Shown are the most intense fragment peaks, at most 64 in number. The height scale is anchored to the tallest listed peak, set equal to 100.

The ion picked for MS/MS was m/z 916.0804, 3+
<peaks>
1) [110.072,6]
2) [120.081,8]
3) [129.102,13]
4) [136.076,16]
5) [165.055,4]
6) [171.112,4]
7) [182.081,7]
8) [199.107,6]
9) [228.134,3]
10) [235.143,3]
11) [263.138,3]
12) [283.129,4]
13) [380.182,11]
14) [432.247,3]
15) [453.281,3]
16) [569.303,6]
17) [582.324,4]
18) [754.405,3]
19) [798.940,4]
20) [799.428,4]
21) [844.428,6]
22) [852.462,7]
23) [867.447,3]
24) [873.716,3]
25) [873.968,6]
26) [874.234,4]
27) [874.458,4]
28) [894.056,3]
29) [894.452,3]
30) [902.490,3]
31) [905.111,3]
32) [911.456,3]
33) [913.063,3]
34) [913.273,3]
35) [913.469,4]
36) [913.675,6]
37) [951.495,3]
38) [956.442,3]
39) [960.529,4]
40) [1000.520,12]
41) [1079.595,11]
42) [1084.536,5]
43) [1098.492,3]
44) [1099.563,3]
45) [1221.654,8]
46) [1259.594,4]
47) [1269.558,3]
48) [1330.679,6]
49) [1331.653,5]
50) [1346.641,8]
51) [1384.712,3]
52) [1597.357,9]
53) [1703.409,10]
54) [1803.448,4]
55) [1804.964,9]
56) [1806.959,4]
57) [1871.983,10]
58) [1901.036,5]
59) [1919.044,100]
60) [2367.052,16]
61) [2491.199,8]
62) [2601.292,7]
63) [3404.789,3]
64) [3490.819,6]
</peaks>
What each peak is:
imm H 110.072
imm F 120.081
imm Y 136.076
y1 182.081
y2 283.129
y3 380.182
b11 1269.558
b20 2367.052
Matches:
1. ASTNLEWLHGC[Carbamidomethyl]PPPYHTFEEPTY [60%]
Measured neutral mass: 2745.219 Da

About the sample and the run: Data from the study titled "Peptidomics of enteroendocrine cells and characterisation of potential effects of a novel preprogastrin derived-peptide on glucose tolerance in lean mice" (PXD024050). The sample material stems from Mus musculus. Note that the peptides were measured with no protease digestion. Data acquired on Q Exactive.